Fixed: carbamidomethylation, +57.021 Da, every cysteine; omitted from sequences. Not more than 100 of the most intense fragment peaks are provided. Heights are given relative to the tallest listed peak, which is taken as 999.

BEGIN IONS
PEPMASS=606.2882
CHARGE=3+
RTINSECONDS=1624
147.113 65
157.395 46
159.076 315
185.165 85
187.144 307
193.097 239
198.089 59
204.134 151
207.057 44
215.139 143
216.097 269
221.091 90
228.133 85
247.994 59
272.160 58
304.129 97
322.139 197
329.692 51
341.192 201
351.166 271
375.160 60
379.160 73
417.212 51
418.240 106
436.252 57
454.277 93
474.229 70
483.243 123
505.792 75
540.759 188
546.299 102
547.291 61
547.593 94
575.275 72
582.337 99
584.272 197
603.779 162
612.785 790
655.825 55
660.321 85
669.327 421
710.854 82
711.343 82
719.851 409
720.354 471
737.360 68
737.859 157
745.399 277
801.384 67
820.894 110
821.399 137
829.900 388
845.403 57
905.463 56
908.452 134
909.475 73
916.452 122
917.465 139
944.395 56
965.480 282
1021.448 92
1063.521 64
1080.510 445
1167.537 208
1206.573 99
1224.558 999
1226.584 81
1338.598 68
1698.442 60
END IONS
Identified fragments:
m/z 147.11: y1
m/z 204.13: y2
m/z 341.19: y3
m/z 454.28: y4
m/z 582.34: y5
m/z 745.40: y6
m/z 908.45: y7
m/z 965.48: y8
m/z 483.24: y8^2+
m/z 1080.51: y9
m/z 540.76: y9^2+
m/z 1167.54: y10
m/z 584.27: y10^2+
m/z 1224.56: y11
m/z 612.79: y11^2+
m/z 669.33: y12^2+
m/z 719.85: y13^2+
m/z 801.38: y14^2+
m/z 829.90: y15^2+
m/z 159.08: b2
m/z 216.10: b3
m/z 379.16: b4
m/z 603.78: y11-H2O^2+
m/z 660.32: y12-H2O^2+
m/z 710.85: y13-H2O^2+
m/z 711.34: y13-NH3^2+
m/z 820.89: y15-H2O^2+
m/z 198.09: b3-H2O
m/z 575.28: b6-H2O
m/z 351.17: a4
m/z 187.14: internal-TI-CO
m/z 193.10: internal-GY-CO
m/z 215.14: internal-TI
m/z 221.09: internal-GY
m/z 272.16: internal-TIG
m/z 304.13: internal-GYT-H2O
m/z 322.14: internal-GYT
m/z 720.35: y13^2+ iso1
m/z 821.40: y15-H2O^2+ iso1
Putative peptide: SAGYTIGSN(deam)GYYQLHGK, secure, 99%
Modified residues: deamidation on N9; Elemental formula: C81H117N21O27; Mass error: -0.0 ppm; Intensity explained: 79%; Cleavages seen: 15 of 16; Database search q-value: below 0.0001; Protein: Nickel-binding periplasmic protein (nikA, A0A0D8FT76); Location: 368-384; Taxon: Ferrimicrobium acidiphilum; Measured neutral mass: 1815.843 Da

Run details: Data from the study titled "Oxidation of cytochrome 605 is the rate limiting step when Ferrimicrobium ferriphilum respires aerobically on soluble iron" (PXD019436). Taxon: Ferrimicrobium acidiphilum DSM 19497. Conditions of this sample: strain: DSM 19497; material: cells. Protease used: trypsin. The spectra come from Orbitrap Fusion, and fragmentation was by HCD.